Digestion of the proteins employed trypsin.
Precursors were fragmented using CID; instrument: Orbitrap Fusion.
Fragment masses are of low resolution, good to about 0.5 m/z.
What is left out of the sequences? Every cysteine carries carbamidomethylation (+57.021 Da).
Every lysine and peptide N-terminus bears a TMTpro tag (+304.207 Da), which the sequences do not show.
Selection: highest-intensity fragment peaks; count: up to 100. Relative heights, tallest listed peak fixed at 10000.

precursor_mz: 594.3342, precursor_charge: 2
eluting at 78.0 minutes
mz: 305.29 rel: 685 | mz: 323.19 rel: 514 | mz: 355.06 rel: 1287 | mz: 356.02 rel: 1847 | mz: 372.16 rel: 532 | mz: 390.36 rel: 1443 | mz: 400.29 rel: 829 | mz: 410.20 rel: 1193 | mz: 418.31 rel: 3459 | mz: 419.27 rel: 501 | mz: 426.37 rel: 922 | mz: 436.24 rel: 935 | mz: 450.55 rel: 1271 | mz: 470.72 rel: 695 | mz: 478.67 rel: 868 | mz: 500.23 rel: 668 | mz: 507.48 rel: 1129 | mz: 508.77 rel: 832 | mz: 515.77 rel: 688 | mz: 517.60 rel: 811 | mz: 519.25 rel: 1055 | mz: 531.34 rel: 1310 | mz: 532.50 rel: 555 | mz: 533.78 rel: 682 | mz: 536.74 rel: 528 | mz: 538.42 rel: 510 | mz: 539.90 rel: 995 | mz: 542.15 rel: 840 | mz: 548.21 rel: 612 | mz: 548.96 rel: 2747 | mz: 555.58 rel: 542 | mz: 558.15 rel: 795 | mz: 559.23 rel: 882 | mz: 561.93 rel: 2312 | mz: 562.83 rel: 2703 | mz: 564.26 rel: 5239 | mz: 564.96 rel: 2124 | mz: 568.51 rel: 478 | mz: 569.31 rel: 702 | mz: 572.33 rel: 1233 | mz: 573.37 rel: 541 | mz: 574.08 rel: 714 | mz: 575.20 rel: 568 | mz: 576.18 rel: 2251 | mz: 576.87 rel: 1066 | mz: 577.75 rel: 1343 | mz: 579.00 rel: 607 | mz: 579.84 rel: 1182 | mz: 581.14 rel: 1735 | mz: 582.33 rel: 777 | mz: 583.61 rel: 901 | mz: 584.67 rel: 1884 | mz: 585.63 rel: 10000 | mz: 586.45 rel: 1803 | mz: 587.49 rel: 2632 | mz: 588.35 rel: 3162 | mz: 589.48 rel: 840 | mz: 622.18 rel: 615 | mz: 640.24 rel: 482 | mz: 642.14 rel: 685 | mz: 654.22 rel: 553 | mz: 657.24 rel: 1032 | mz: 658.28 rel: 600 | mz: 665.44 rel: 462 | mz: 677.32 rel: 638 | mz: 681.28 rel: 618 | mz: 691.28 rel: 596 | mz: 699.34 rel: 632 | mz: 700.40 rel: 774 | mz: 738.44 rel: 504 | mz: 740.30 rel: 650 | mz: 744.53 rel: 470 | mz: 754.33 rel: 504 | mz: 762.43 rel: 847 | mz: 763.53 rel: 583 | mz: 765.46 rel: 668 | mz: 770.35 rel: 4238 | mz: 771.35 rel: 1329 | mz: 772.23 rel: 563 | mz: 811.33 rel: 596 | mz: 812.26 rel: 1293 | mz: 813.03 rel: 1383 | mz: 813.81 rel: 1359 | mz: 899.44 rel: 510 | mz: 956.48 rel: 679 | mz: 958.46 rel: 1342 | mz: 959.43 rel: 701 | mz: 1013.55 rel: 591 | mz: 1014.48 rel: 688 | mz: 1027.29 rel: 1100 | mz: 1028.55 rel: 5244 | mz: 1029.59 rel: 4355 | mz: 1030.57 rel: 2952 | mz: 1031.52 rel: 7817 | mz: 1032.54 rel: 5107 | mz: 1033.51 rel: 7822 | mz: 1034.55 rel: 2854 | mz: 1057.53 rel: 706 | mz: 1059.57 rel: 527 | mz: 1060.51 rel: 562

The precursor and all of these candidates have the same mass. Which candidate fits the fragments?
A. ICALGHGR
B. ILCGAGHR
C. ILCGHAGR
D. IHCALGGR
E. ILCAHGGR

ILCAHGGR, listed as E.

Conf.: confident, 98%
Fragment annotation: a(1) 390.36, b(1) 418.31, b(1) iso1 419.27, y(4) 426.37, b(2) 531.34, b(2) iso1 532.50, prec-18^2 585.63, y(6)-17 640.24, y(6) 657.24, b(3) 691.28, b(4)-18 744.53, b(4) 762.43, y(7) 770.35, y(7) iso1 771.35, b(5) 899.44, b(6) 956.48, b(7) 1013.55